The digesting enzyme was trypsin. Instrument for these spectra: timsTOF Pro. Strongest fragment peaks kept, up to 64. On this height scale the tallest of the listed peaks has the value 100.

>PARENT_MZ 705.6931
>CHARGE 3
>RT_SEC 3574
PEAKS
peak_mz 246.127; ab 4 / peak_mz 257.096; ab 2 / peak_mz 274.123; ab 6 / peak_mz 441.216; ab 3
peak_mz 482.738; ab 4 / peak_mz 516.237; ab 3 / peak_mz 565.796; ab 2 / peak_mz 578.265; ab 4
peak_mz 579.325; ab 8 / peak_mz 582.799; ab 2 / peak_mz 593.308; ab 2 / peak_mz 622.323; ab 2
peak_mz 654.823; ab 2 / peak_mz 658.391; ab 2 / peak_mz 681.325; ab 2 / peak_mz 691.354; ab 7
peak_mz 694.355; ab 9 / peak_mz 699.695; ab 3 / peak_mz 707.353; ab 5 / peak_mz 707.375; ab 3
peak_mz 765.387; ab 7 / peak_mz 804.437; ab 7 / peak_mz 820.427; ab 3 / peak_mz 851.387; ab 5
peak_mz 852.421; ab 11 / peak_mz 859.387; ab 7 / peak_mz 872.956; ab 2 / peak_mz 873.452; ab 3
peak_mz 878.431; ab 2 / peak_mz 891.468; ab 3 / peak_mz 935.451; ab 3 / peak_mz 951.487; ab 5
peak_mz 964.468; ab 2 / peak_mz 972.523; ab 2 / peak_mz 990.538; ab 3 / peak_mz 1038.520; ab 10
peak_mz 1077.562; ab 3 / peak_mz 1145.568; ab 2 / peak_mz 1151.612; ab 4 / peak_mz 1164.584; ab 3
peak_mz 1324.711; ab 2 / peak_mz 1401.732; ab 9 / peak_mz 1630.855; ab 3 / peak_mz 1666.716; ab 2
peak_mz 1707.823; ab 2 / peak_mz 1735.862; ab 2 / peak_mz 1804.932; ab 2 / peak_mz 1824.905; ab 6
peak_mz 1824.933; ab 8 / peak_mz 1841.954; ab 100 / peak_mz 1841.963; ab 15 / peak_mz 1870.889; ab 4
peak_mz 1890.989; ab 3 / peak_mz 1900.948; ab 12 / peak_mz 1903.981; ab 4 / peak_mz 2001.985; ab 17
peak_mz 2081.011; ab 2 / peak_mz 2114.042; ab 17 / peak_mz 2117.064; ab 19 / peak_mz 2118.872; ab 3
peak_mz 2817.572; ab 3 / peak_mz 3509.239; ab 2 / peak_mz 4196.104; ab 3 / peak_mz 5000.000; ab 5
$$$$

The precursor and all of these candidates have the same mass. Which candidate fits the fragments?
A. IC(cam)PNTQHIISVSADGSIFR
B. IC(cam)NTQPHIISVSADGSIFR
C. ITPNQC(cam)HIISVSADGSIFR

Answer: A

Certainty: 99%
Interpreted peaks:
- y5, 579.325
- y6, 694.355
- y7, 765.387
- y8, 852.421
- y9, 951.487
- y10, 1038.520
- y11, 1151.612
- y13, 1401.732
- y15, 1630.855
- y16++, 872.956
- y17, 1841.954
- y18, 2001.985
- b2, 274.123
- b7, 851.387
- b8, 964.468
- b8++, 482.738
- b9, 1077.562
- b10, 1164.584
- b10++, 582.799
- y17-NH3, 1824.933
- a2, 246.127
- parent-H2O+++, 699.695
- PNTQHI internal, 691.354
- y16++ 13C, 873.452